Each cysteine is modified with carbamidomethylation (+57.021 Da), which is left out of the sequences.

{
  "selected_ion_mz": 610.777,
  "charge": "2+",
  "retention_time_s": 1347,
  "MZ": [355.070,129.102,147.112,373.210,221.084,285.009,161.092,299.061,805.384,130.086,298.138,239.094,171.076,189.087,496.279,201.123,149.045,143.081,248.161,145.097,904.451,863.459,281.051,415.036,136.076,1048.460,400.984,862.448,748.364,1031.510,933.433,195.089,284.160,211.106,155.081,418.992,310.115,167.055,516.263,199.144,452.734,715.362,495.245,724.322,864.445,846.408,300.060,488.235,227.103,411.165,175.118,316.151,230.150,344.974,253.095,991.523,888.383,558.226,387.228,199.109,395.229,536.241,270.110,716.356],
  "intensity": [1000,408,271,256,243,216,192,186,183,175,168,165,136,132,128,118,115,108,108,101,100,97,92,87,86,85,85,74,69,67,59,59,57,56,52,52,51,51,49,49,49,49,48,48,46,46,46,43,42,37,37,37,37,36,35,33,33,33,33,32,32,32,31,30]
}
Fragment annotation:
129.102  y1-H2O
130.086  y1-NH3
145.097  a2
147.112  y1
155.081  b2-H2O
270.110  b3-H2O
373.210  y3
488.235  y4
715.362  y6
846.408  y7
933.433  y8
1048.460  y9
Peptide call: ATDSMNLDPEK 99%
Cleavages seen: 7 of 10; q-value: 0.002; Order not shown by the fragments: A1-T2, N6-L7, P9-E10

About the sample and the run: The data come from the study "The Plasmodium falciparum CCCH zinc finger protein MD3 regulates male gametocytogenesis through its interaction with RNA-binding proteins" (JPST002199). Recorded for this sample: organism: Plasmodium falciparum. Digestion protease: trypsin. Which fragmentation method? HCD.